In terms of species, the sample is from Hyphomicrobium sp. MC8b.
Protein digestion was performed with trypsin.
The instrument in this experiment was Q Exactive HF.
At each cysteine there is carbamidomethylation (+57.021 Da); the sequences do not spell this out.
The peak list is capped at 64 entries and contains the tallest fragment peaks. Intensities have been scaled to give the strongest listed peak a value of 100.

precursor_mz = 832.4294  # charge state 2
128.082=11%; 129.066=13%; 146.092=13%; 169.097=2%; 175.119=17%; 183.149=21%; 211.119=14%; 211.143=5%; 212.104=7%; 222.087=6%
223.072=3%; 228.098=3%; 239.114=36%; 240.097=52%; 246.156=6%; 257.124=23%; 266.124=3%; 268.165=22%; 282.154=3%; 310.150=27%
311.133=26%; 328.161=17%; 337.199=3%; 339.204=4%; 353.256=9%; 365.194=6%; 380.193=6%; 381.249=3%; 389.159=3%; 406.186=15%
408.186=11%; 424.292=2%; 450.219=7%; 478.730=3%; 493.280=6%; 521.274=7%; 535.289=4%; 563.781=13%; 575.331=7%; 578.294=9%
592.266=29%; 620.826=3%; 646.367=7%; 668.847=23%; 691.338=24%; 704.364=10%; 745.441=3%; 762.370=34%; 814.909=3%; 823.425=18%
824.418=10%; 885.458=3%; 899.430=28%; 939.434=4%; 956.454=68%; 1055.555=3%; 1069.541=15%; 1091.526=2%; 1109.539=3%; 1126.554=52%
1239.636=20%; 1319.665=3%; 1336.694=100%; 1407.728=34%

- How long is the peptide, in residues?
  The peptide has 15 residues.

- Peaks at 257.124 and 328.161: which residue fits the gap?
  That is a gap of 71.037, so it matches alanine (A) (residue mass 71.037).

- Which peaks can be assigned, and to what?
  {"int(AP)": 169.097, "y1": 175.119, "int(PL-CO)": 183.149, "int(PL)": 211.143, "b2-H2O": 239.114, "b2-NH3": 240.097, "y2": 246.156, "b2": 257.124, "int(GHA)": 266.124, "int(PLG)": 268.165, "b3-H2O": 310.150, "b3-NH3": 311.133, "b3": 328.161, "int(APLG)": 339.204, "int(GLGH)": 365.194, "int(PLGL)": 381.249, "y3-NH3": 389.159, "y3": 406.186, "b4-NH3": 408.186, "y7++": 450.219, "y8++": 478.730, "b5-NH3": 521.274, "y10++": 563.781, "int(PLGLGH)": 575.331, "b6-NH3": 578.294, "y4": 592.266, "b12-H2O++": 620.826, "y12++": 668.847, "y5": 691.338, "y13++": 704.364, "y6": 762.370, "precursor-H2O++": 823.425, "b9-NH3": 885.458, "y7": 899.430, "y8-NH3": 939.434, "y8": 956.454, "b11-NH3": 1055.555, "y9": 1069.541, "y10-NH3": 1109.539, "y10": 1126.554, "y11": 1239.636, "y12-NH3": 1319.665, "y12": 1336.694, "y13": 1407.728}

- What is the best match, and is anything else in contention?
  {"QQAPLGLGHAVWCAR": "very high, 99%"}

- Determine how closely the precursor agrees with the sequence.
  The theoretical m/z is 832.4279, which gives an error of +1.8 ppm.